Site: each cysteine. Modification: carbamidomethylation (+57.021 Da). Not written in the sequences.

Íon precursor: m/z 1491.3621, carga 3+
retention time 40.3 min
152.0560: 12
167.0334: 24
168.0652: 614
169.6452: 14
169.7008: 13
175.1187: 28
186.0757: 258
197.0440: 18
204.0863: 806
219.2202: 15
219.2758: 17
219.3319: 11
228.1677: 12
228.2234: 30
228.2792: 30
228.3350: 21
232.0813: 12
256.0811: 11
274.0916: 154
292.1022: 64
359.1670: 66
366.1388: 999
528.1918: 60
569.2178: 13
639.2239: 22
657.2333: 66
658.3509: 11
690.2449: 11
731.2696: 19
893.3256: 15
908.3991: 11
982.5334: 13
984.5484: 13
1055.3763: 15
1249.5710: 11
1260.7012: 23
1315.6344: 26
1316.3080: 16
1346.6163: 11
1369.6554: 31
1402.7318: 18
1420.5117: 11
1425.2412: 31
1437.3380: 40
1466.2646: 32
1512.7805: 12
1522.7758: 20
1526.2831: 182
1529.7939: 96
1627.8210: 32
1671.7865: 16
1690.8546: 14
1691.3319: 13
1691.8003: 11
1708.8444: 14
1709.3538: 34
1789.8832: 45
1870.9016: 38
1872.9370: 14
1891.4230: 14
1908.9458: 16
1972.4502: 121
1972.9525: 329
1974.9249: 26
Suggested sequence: RSDSVILNVLYGPDAPTISPLNTSYR carrying about 1623 Da of N-glycan of unsettled composition, taking the precursor as the M+1 isotope peak - probable
Interpreted peaks:
152.0560: 12 <n/a>
167.0334: 24 <n/a>
168.0652: 614 <oxonium HexNAc-2H2O>
169.6452: 14 <n/a>
169.7008: 13 <n/a>
175.1187: 28 <y1+>
186.0757: 258 <oxonium HexNAc-H2O>
197.0440: 18 <n/a>
204.0863: 806 <oxonium HexNAc>
219.2202: 15 <n/a>
219.2758: 17 <n/a>
219.3319: 11 <n/a>
228.1677: 12 <n/a>
228.2234: 30 <n/a>
228.2792: 30 <n/a>
228.3350: 21 <n/a>
232.0813: 12 <n/a>
256.0811: 11 <n/a>
274.0916: 154 <n/a>
292.1022: 64 <n/a>
359.1670: 66 <b3+>
366.1388: 999 <oxonium HexHexNAc>
528.1918: 60 <oxonium Hex2HexNAc>
569.2178: 13 <n/a>
639.2239: 22 <n/a>
657.2333: 66 <n/a>
658.3509: 11 <b6+>
690.2449: 11 <n/a>
731.2696: 19 <n/a>
893.3256: 15 <n/a>
908.3991: 11 <n/a>
982.5334: 13 <n/a>
984.5484: 13 <b9+>
1055.3763: 15 <n/a>
1249.5710: 11 <n/a>
1260.7012: 23 <b11+>
1315.6344: 26 <n/a>
1316.3080: 16 <n/a>
1346.6163: 11 <n/a>
1369.6554: 31 <n/a>
1402.7318: 18 <n/a>
1420.5117: 11 <n/a>
1425.2412: 31 <n/a>
1437.3380: 40 <n/a>
1466.2646: 32 <n/a>
1512.7805: 12 <b14-NH3+>
1522.7758: 20 <n/a>
1526.2831: 182 <Y1++>
1529.7939: 96 <b14+>
1627.8210: 32 <Y2++>
1671.7865: 16 <n/a>
1690.8546: 14 <n/a>
1691.3319: 13 <n/a>
1691.8003: 11 <n/a>
1708.8444: 14 <Y3++>
1709.3538: 34 <Y3++ iso1>
1789.8832: 45 <Y4++>
1870.9016: 38 <Y5++>
1872.9370: 14 <n/a>
1891.4230: 14 <n/a>
1908.9458: 16 <n/a>
1972.4502: 121 <n/a>
1972.9525: 329 <n/a>
1974.9249: 26 <n/a>

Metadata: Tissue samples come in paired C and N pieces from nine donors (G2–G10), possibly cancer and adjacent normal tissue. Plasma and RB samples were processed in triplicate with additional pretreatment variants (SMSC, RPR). The proteins were cleaved with trypsin. Fragmented by HCD.